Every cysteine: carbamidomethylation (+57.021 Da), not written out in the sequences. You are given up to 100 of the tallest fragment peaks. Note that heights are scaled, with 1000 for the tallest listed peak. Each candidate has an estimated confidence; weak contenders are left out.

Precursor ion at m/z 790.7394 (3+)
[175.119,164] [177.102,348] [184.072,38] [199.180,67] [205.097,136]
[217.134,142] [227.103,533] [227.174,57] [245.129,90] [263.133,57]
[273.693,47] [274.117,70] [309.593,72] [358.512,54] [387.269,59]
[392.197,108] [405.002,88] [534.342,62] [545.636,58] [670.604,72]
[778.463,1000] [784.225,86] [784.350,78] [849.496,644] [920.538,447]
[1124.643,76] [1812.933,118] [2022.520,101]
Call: LLAM(+15.99)M(+15.99)TVYFGSGFAAPFFIVR, probability 0.90
Modified residues: oxidation on M4 and oxidation on M5
Theoretical neutral mass: 2369.1952 Da
Matched intensity: 70%
Cleavages seen: 8 of 20
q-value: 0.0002
Protein match: Cytochrome c oxidase subunit 7C, mitochondrial (Cox7c, P17665)
Protein positions: 37-57
Organism: Mus musculus
Fragment annotation: {"y6": 778.463, "y7": 849.496, "y8": 920.538, "int. FG-CO": 177.102, "y1": 175.119, "int. PF-CO": 217.134, "int. FG": 205.097, "int. PFF": 392.197, "int. PF": 245.129, "y10": 1124.643, "a2": 199.180, "y4": 534.342, "y3": 387.269, "b2": 227.174}

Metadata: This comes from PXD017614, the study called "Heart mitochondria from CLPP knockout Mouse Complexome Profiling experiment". The sample is from Mus musculus. Sample conditions: material: heart mitochondria; extract: digitonin, BN-PAGE gel slices. The proteins underwent trypsin digestion. The data come from Q Exactive. Charge deconvolution was applied to those fragments whose charge was readable.